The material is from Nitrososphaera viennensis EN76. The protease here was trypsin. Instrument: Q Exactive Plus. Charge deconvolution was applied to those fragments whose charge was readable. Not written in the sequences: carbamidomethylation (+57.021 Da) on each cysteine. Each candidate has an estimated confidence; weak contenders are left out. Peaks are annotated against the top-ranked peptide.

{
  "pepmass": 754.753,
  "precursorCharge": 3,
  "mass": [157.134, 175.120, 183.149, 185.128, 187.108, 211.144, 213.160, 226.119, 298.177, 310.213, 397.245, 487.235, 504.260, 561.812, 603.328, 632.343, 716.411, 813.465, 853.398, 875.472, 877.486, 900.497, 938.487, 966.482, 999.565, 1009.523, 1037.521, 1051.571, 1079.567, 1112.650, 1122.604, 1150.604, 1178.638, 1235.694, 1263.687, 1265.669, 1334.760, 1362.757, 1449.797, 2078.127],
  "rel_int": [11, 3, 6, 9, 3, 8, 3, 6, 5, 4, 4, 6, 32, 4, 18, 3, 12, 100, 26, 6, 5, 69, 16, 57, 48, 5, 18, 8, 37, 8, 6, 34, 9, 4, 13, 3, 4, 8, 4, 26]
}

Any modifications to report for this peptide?
No, nothing to report.

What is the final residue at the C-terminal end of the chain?
R, arginine.

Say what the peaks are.
157.13 = a2, 175.12 = y1, 183.15 = internal PI-28, 185.13 = b2, 187.11 = internal VS, 211.14 = internal PI, 213.16 = internal IV, 226.12 = internal PQ, 298.18 = internal SPI, 310.21 = internal PIV, 397.25 = internal IVSP, 487.24 = y4-17, 504.26 = y4, 603.33 = y5, 632.34 = b11^2+, 716.41 = y6, 813.47 = y7, 877.49 = b8, 900.50 = y8, 999.57 = y9, 1009.52 = a9, 1037.52 = b9, 1112.65 = y10, 1122.60 = a10, 1150.60 = b10, 1235.69 = a11, 1263.69 = b11, 1334.76 = a12, 1362.76 = b12, 1449.80 = b13, 2078.13 = y18

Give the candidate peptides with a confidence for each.
LAPQVRPDCIIVSPIVPMTR
Chance of being right: 99%

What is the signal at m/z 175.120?
mz=175.120; ion=y1; description=the last residue (R), charge 1+

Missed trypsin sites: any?
None present.

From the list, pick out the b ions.
b2, b8, b9, b10, b11, b12 and b13.